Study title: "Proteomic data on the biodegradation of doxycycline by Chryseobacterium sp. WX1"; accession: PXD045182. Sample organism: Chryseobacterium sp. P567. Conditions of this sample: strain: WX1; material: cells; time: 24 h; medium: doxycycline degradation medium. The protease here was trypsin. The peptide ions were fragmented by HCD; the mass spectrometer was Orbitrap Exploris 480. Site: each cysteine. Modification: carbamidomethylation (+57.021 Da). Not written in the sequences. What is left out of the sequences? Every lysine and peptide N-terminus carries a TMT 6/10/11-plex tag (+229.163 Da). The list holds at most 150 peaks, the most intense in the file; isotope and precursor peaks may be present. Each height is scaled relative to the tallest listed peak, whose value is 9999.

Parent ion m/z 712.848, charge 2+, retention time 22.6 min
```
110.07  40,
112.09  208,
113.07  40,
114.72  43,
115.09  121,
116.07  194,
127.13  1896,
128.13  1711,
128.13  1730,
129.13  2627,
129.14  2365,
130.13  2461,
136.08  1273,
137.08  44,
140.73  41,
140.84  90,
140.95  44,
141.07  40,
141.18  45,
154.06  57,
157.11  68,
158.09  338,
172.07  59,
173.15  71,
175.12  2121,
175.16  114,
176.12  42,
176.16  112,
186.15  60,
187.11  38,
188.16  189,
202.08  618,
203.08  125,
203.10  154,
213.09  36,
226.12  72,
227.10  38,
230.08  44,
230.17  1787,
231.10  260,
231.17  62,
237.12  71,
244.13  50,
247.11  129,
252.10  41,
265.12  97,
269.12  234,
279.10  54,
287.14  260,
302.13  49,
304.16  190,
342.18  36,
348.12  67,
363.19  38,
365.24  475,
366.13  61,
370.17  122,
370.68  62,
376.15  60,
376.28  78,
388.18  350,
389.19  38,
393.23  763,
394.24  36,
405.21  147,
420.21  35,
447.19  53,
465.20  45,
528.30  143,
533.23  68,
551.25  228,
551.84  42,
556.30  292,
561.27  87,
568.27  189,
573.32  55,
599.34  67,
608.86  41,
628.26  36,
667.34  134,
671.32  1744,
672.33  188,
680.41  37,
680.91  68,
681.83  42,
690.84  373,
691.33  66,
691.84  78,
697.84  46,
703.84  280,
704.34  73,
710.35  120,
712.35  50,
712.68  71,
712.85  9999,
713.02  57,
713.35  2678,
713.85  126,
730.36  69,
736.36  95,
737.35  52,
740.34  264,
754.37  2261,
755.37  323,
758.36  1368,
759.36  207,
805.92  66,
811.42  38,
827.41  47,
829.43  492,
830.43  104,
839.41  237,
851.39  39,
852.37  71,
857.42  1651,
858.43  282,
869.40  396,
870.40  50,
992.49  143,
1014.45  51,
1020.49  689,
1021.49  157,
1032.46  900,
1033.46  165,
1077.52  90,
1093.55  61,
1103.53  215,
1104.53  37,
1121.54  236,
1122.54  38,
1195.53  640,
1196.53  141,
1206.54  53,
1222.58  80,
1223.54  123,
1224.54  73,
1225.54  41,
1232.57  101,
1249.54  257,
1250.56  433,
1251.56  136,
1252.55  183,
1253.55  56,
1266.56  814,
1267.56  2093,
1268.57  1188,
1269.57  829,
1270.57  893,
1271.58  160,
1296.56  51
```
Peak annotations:
175.12  y1
304.16  y2
405.21  y3
568.27  y4
667.34  y5
754.37  y6
869.40  y7
1032.46  y8
393.23  b1
556.30  b2
671.32  b3
758.36  b4
857.42  b5
1020.49  b6
1121.54  b7
157.11  y1-H2O
158.09  y1-NH3
287.14  y2-NH3
388.18  y3-NH3
551.25  y4-NH3
736.36  y6-H2O
737.35  y6-NH3
851.39  y7-H2O
852.37  y7-NH3
1014.45  y8-H2O
740.34  b4-H2O
839.41  b5-H2O
1103.53  b7-H2O
1232.57  b8-H2O
365.24  a1
528.30  a2
730.36  a4
829.43  a5
992.49  a6
703.84  precursor-H2O^2
712.85  precursor^2
187.11  int SV
203.10  int TE-CO
213.09  int TE-H2O
231.10  int TE
237.12  int YT-CO
247.11  int YT-H2O
265.12  int YT
279.10  int YD
302.13  int DSV
348.12  int YDS-H2O
366.13  int YDS
465.20  int YDSV
112.09  immonium R-NH3
136.08  immonium Y
230.17  intact tag
127.13  reporter
128.13  reporter
128.13  reporter
129.13  reporter
129.14  reporter
130.13  reporter
137.08  immonium Y M+1
176.12  y1 M+1
231.17  intact tag M+1
389.19  y3-NH3 M+1
394.24  b1 M+1
672.33  b3 M+1
704.34  precursor-H2O^2 M+1
713.35  precursor^2 M+1
713.85  precursor^2 M+2
755.37  y6 M+1
759.36  b4 M+1
830.43  a5 M+1
858.43  b5 M+1
870.40  y7 M+1
1021.49  b6 M+1
1033.46  y8 M+1
1104.53  b7-H2O M+1
1122.54  b7 M+1
Peptide matches:
#1 YYDSVYTER (0.99)
PTMs: only the fixed ones; Bonds covered: 8 of 8; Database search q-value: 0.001; Measured neutral mass: 1423.681 Da; Stretches of unproven order: none